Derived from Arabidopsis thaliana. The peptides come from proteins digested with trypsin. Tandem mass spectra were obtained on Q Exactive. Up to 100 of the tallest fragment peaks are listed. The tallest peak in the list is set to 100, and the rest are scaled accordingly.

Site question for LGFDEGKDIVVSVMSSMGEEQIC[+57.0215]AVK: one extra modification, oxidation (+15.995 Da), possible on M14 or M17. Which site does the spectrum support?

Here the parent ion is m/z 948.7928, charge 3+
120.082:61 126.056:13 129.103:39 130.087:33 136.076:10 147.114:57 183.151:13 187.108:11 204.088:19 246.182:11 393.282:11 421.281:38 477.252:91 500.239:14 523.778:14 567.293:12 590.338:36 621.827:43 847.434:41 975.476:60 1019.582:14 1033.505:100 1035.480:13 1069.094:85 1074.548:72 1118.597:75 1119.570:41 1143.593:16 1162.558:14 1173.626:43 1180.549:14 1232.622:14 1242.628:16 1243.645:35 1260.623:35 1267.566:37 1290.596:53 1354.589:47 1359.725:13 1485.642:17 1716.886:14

The modification must be on M17, not on M14, to fit y10 at 1180.549, y11 at 1267.566 and y12 at 1354.589. The modified residue is M17: LGFDEGKDIVVSVMSSM[+15.9949]GEEQIC[+57.0215]AVK.

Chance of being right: 99%
Peak assignments: 120.082: immonium F | 129.103: y1-18 | 130.087: y1-17 | 147.114: y1 | 187.108: int(VS) | 246.182: y2 | 477.252: y4 | 500.239: int(EEQI) | 590.338: y5 | 621.827: b12-18^2 | 847.434: y7 | 975.476: b9 | 1033.505: y9 | 1074.548: b10 | 1173.626: b11 | 1180.549: y10 | 1242.628: b12-18 | 1243.645: b12-17 | 1260.623: b12 | 1267.566: y11 | 1290.596: y12-64 | 1354.589: y12 | 1359.725: b13 | 1485.642: y13